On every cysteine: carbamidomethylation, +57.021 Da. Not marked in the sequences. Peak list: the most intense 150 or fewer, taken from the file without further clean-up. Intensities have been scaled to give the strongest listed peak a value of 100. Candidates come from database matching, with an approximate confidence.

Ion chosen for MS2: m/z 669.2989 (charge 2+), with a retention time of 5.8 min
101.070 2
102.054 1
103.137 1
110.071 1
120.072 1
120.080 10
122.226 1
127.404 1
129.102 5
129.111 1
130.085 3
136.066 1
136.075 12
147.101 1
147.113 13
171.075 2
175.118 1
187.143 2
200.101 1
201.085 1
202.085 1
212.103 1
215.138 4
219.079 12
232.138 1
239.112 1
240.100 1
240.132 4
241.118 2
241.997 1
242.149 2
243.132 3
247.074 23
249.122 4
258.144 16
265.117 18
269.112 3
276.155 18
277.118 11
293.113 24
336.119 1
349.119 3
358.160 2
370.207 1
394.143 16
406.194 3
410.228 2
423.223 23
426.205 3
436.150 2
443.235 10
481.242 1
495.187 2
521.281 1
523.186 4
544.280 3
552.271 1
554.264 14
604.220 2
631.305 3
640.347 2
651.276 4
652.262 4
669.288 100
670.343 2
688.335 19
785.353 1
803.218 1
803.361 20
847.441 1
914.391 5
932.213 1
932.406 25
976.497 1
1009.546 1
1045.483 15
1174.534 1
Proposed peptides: {"YEIEDGSTPNGR": "99%"}
Modifications: none
Theoretical neutral mass: 1336.5895 Da
Error: -4.7 ppm
Cleavages seen: 10 of 11
Observed mass: 1336.583 Da
Order taken from the database: P9-N10
Fragment matches: 102.054: immonium E | 136.075: immonium Y | 175.118: y1 | 212.103: internal PN | 215.138: internal EI-CO | 232.138: y2 | 243.132: internal EI | 265.117: a2 | 293.113: b2 | 358.160: internal IED | 406.194: b3 | 426.205: y4-NH3 | 443.235: y4 | 544.280: y5 | 631.305: y6 | 688.335: y7 | 785.353: y8-H2O | 803.361: y8 | 914.391: y9-H2O | 932.406: y9 | 1045.483: y10 | 1174.534: y11

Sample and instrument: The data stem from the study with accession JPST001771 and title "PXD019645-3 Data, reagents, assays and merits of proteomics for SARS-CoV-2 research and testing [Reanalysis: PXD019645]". Experimental condition: material: cells. Digestion was done with trypsin. For these measurements the instrument was Orbitrap Fusion Lumos.